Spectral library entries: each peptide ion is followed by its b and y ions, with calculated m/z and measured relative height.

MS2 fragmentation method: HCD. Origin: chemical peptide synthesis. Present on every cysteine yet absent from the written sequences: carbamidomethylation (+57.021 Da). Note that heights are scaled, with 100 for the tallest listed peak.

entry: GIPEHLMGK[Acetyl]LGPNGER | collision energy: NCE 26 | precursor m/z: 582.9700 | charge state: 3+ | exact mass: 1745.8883
#m/z, Height [%], assignment
171.113, 8, b(2)
175.119, 2, y(1)
286.643, 12, y(5)(2+)
315.154, 14, y(6)(2+)
361.183, 3, y(3)
371.696, 5, y(7)(2+)
418.210, 18, b(8)(2+)
475.226, 4, y(4)
485.259, 2, y(9)(2+)
503.263, 12, b(9)(2+)
550.779, 1, y(10)(2+)
559.805, 2, b(10)(2+)
572.279, 32, y(5)
588.316, 1, b(11)(2+)
629.300, 55, y(6)
647.351, 1, b(6)
675.851, 12, y(12)(2+)
740.372, 2, y(13)(2+)
742.384, 21, y(7)
778.392, 2, b(7)
788.899, 100, y(14)(2+)
835.413, 15, b(8)
912.490, 1, y(8)
969.511, 7, y(9)
1005.519, 13, b(9)
1100.552, 6, y(10)
1118.603, 3, b(10)
1175.624, 2, b(11)
1213.636, 3, y(11)

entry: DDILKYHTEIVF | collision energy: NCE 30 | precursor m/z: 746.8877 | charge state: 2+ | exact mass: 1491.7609
#m/z, Height [%], assignment
166.086, 9, y(1)
231.061, 10, b(2)
265.155, 16, y(2)
344.145, 27, b(3)
443.227, 10, b(7)(2+)
457.229, 8, b(4)
493.751, 15, b(8)(2+)
558.272, 100, b(9)(2+)
614.814, 41, b(10)(2+)
664.348, 10, b(11)(2+)
745.388, 3, y(6)
748.388, 5, b(6)
986.494, 3, b(8)
1036.546, 5, y(8)
1115.537, 11, b(9)
1149.630, 3, y(9)
1228.621, 9, b(10)

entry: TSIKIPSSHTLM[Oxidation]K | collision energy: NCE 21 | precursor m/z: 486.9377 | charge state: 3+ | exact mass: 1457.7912
#m/z, Height [%], assignment
147.113, 15, y(1)
189.087, 43, b(2)
302.171, 4, b(3)
323.173, 25, y(5)(2+)
366.689, 11, y(6)(2+)
407.232, 10, y(3)
458.731, 50, y(8)(2+)
476.267, 42, b(9)(2+)
508.280, 42, y(4)
515.273, 50, y(9)(2+)
526.790, 12, b(10)(2+)
543.350, 20, b(5)
579.321, 82, y(10)(2+)
583.332, 15, b(11)(2+)
635.863, 100, y(11)(2+)
645.339, 12, y(5)
656.850, 42, b(12)(2+)
679.379, 21, y(12)(2+)
732.371, 6, y(6)
814.467, 16, b(8)
916.456, 20, y(8)

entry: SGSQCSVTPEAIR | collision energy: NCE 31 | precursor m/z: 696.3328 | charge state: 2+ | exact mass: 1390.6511
#m/z, Height [%], assignment
145.061, 12, b(2)
175.119, 21, y(1)
232.093, 7, b(3)
288.203, 6, y(2)
359.240, 13, y(3)
360.151, 8, b(4)
516.761, 3, y(9)(2+)
520.182, 4, b(5)
585.336, 100, y(5)
686.383, 52, y(6)
785.452, 27, y(7)
872.484, 50, y(8)
1032.514, 60, y(9)
1160.573, 3, y(10)

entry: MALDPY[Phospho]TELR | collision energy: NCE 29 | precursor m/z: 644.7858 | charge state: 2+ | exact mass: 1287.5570
#m/z, Height [%], assignment
175.119, 7, y(1)
203.085, 42, b(2)
288.203, 7, y(2)
316.169, 12, b(3)
429.691, 59, y(6)(2+)
431.196, 14, b(4)
487.205, 11, y(7)(2+)
518.293, 1, y(4)
543.747, 4, y(8)(2+)
579.266, 1, y(9)(2+)
761.323, 3, y(5)
858.376, 100, y(6)
973.403, 45, y(7)
1086.487, 15, y(8)
1157.524, 8, y(9)

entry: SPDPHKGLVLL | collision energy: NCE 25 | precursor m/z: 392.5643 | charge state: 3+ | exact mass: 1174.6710
#m/z, Height [%], assignment
132.102, 100, y(1)
185.092, 21, b(2)
245.186, 26, y(2)
300.119, 76, b(3)
390.261, 5, y(7)(2+)
438.787, 55, y(8)(2+)
466.253, 90, b(9)(2+)
496.300, 3, y(9)(2+)
522.795, 46, b(10)(2+)
534.231, 4, b(5)
544.827, 16, y(10)(2+)
642.455, 4, y(6)
662.326, 3, b(6)
719.347, 4, b(7)
832.431, 17, b(8)
876.567, 5, y(8)
931.500, 29, b(9)

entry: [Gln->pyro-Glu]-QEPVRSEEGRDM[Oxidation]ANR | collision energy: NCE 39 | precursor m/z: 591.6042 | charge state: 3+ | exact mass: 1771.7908
#m/z, Height [%], assignment
175.119, 100, y(1)
241.082, 32, b(2)
254.121, 5, y(4)(2+)
289.162, 22, y(2)
297.156, 5, b(5)(2+)
338.135, 38, b(3)
360.199, 69, y(3)
418.196, 54, y(7)(2+)
437.203, 6, b(4)
482.717, 12, y(8)(2+)
507.234, 16, y(4)
576.276, 42, b(10)(2+)
590.754, 25, y(10)(2+)
593.304, 26, b(5)
622.261, 17, y(5)
633.789, 93, b(11)(2+)
680.336, 19, b(6)
707.307, 9, b(12)(2+)
718.339, 13, y(12)(2+)
799.847, 10, b(14)(2+)
809.379, 71, b(7)
938.421, 83, b(8)
995.443, 17, b(9)

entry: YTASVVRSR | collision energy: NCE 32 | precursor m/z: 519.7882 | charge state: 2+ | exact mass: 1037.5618
#m/z, Height [%], assignment
175.119, 77, y(1)
262.151, 13, y(2)
265.118, 52, b(2)
336.155, 8, b(3)
352.214, 14, y(6)(2+)
387.733, 72, y(7)(2+)
423.187, 11, b(4)
438.257, 100, y(8)(2+)
517.320, 23, y(4)
522.256, 8, b(5)
616.389, 18, y(5)
703.421, 40, y(6)
774.458, 82, y(7)
777.425, 20, b(7)
864.457, 17, b(8)
875.506, 27, y(8)